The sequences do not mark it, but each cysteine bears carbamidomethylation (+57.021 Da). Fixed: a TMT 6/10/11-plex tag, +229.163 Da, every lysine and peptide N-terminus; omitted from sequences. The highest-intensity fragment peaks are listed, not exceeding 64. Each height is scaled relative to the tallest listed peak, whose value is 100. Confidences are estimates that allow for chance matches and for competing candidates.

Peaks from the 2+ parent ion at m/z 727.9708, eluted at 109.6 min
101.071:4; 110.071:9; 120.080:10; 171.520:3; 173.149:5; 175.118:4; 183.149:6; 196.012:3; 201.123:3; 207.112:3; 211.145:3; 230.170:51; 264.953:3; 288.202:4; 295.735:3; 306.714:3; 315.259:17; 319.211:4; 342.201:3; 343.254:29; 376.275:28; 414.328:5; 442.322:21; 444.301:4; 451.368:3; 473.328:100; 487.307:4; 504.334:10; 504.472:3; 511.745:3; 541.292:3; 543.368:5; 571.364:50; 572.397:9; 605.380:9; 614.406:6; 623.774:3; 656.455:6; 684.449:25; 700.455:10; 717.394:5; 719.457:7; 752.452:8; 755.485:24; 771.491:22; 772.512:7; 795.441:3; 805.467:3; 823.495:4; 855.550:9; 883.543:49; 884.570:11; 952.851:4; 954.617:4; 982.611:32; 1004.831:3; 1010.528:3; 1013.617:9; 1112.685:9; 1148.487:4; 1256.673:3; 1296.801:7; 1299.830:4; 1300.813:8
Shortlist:
1. LVEIAQVPK (confidence 99%)
Monoisotopic mass: 1453.9274 Da
Error: -0.2 ppm
From protein: UTP--glucose-1-phosphate uridylyltransferase (UGP2, A0ABI7VS35)
Residues: 304-312
Taxon: Felis catus
Stretches of unproven order: none
Ion assignments:
| m/z | ion |
|---|---|
| 101.07 | imm. Q |
| 230.17 | intact tag |
| 315.26 | a1 |
| 342.20 | internal-VEI |
| 343.25 | b1 |
| 376.28 | y1 |
| 414.33 | a2 |
| 442.32 | b2 |
| 473.33 | y2 |
| 543.37 | a3 |
| 571.36 | b3 |
| 572.40 | y3 |
| 656.46 | a4 |
| 684.45 | b4 |
| 700.46 | y4 |
| 719.46 | precursor-NH3^2 |
| 755.49 | b5 |
| 771.49 | y5 |
| 855.55 | a6 |
| 883.54 | b6 |
| 884.57 | y6 |
| 954.62 | a7 |
| 982.61 | b7 |
| 1013.62 | y7 |
| 1112.69 | y8 |

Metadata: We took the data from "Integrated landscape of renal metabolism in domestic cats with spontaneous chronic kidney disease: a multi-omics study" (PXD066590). The sample was obtained from Felis catus. Sample details: material: kidney medulla. The proteins underwent trypsin digestion. Analysis was carried out on Orbitrap Fusion Lumos.